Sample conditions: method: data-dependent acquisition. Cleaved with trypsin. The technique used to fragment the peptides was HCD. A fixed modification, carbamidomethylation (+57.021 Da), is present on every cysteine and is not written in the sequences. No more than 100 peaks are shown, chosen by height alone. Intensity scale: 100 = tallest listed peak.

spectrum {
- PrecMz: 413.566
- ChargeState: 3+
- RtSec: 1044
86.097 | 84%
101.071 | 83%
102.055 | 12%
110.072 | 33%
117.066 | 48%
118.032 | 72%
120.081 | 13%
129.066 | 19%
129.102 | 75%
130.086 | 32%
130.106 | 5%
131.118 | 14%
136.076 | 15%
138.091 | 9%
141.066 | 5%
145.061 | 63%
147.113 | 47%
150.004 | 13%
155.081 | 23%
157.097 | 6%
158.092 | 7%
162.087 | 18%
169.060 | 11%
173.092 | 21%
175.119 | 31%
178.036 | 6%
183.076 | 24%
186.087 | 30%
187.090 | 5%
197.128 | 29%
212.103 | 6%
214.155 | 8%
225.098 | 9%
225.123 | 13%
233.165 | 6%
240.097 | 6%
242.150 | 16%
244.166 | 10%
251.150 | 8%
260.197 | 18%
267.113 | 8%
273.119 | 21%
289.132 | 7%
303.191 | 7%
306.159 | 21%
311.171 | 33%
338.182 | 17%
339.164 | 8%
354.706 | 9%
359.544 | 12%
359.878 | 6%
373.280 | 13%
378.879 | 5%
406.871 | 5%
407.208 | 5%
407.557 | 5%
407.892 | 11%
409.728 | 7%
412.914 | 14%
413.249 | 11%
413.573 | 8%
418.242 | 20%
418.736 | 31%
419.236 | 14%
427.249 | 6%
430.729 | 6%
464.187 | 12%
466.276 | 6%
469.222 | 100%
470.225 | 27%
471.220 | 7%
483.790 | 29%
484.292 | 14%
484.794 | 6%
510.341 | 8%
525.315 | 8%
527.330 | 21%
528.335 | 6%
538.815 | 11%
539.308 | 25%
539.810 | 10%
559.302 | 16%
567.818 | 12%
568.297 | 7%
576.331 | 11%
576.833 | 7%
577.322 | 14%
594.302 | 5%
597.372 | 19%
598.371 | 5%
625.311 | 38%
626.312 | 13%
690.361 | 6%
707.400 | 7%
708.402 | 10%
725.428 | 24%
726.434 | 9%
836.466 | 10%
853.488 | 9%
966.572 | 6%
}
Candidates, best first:
* SGQLQQSHLLK: very strong
Mods: none | Calculated mass: 1237.6779 Da | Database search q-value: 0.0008 | Termini: one end was not made by the enzyme | Order not shown by the fragments: none
Peak assignments:
86.10 → imm. L/I
101.07 → imm. Q
110.07 → imm. H
117.07 → a2
129.10 → y1-18
130.09 → y1-17
130.11 → y1-18 M+1
145.06 → b2
147.11 → y1
260.20 → y2
273.12 → b3
338.18 → int. SHL
354.71 → y6-17^2+
373.28 → y3
407.89 → p-17^3+
418.24 → y7-18^2+
418.74 → y7-17^2+
419.24 → y7-17^2+ M+1
427.25 → y7^2+
483.79 → y8^2+
484.29 → y8^2+ M+1
484.79 → y8^2+ M+2
510.34 → y4
538.82 → y9-18^2+
539.31 → y9-17^2+
539.81 → y9-17^2+ M+1
567.82 → y10-17^2+
576.33 → y10^2+
576.83 → y10^2+ M+1
597.37 → y5
598.37 → y5 M+1
708.40 → y6-17
725.43 → y6
726.43 → y6 M+1
836.47 → y7-17
853.49 → y7
966.57 → y8